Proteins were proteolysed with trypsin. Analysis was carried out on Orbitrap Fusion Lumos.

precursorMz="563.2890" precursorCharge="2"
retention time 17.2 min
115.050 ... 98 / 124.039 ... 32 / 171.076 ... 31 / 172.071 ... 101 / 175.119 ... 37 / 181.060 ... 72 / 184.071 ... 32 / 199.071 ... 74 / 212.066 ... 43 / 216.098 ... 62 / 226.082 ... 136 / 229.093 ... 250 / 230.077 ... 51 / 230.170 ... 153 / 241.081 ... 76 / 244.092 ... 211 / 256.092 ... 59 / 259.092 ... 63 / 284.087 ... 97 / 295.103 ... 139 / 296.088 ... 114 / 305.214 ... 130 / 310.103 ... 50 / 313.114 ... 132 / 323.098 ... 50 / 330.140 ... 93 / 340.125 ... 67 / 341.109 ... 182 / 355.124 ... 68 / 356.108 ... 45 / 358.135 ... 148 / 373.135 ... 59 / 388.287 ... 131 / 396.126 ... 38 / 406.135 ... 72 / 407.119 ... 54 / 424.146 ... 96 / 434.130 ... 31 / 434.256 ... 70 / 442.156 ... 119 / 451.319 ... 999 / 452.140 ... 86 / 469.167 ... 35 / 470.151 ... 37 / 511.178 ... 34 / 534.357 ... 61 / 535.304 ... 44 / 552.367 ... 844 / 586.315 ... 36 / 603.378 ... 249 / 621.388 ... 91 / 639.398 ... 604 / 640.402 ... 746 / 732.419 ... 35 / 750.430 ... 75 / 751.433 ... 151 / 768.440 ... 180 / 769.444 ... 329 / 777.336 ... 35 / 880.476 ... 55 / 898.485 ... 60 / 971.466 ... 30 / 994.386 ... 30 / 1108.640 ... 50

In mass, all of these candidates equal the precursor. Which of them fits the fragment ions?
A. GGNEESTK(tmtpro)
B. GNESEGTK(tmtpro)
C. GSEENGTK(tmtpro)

Final answer: A, GGNEESTK(tmtpro).

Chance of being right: 99%
Ion assignments: y1 451.32; y2 552.37; y3 639.40; y4 768.44; b2 115.05; b3 229.09; b4 358.14; y2-H2O 534.36; y3-H2O 621.39; y4-H2O 750.43; b3-NH3 212.07; b4-H2O 340.13; b4-NH3 341.11; b5-H2O 469.17; b5-NH3 470.15; a4 330.14; int. GN 172.07; int. NE-CO 216.10; int. NE-H2O 226.08; int. EE-H2O 241.08; int. NE 244.09; int. EE 259.09; int. NEE-H2O 355.12; int. NEE 373.14; cleaved tag 305.21